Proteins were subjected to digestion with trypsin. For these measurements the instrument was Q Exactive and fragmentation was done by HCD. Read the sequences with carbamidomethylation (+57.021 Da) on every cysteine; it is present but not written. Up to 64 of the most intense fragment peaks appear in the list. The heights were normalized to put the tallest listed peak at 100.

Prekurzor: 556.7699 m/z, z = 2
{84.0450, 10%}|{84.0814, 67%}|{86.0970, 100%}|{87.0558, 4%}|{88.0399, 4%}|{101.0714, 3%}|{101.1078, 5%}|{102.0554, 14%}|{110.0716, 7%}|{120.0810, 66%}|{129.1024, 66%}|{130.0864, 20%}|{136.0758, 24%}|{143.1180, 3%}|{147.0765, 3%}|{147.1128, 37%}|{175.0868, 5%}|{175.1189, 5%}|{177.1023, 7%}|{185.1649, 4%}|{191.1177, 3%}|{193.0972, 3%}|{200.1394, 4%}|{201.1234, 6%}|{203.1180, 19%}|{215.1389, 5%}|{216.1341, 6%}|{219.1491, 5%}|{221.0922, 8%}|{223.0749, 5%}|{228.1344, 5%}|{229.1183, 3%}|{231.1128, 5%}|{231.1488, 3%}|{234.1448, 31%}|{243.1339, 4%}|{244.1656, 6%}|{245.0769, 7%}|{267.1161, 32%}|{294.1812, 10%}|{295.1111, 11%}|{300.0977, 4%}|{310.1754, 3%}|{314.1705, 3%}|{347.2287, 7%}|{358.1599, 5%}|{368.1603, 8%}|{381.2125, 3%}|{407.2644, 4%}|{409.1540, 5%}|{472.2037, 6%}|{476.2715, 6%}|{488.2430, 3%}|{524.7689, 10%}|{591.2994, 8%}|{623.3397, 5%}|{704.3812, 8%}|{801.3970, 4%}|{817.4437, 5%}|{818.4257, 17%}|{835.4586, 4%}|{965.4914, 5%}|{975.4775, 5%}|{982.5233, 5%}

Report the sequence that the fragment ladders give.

Neutral precursor mass: 1111.525 Da, from m/z 556.7699 at charge 2+.

The y ions, taken from the C-terminus, build up from water plus a proton (19.018):
y1 147.1128: +128.0950 = K
y2 234.1448: +87.0320 = S
y3 347.2287: +113.0839 = L/I
y4 476.2715: +129.0428 = E
y5 591.2994: +115.0279 = possibly D
y6 704.3812: +113.0818 = L/I
y7 818.4257: +114.0445 = N
y8 965.4914: +147.0657 = F
Subtracting the last y ion from MH+: 147.04 = M(+15.99)

b series | from N-terminus | start H+ (1.007):
b2 295.1111: +294.1038 = perhaps F + M(+15.99), or M + Y (order unknown)
b3 409.1540: +114.0429 = N

From these steps alone: M[+15.9949]FNL[115.0279]ELSK. Each L may be isoleucine.

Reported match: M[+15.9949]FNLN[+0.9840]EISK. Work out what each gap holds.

115.0279: N[+0.9840], 115.027 by calculation
Its calculated mass is 1111.522 Da, and the precursor gives 1111.525.

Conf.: 99%
Peak labels:
- Imm-E-H2O, 84.0450
- Imm-K-NH3, 84.0814
- Imm-L/I, 86.0970
- Imm-N, 87.0558
- Imm-K, 101.1078
- Imm-E, 102.0554
- Imm-F, 120.0810
- y1-H2O, 129.1024
- y1-NH3, 130.0864
- y1, 147.1128
- internal NL-CO, 200.1394
- internal IS, 201.1234
- internal EI-CO, 215.1389
- y2-H2O, 216.1341
- internal NL, 228.1344
- internal LN[+0.9840], 229.1183
- b2-CH4SO, 231.1128
- y2, 234.1448
- internal EI, 243.1339
- internal N[+0.9840]E, 245.0769
- a2, 267.1161
- b2, 295.1111
- y3, 347.2287
- internal LN[+0.9840]E, 358.1599
- b3, 409.1540
- internal NLN[+0.9840]E, 472.2037
- y4, 476.2715
- parent-CH4SO^2+, 524.7689
- y5, 591.2994
- y6, 704.3812
- y7-NH3, 801.3970
- y7, 818.4257
- y8, 965.4914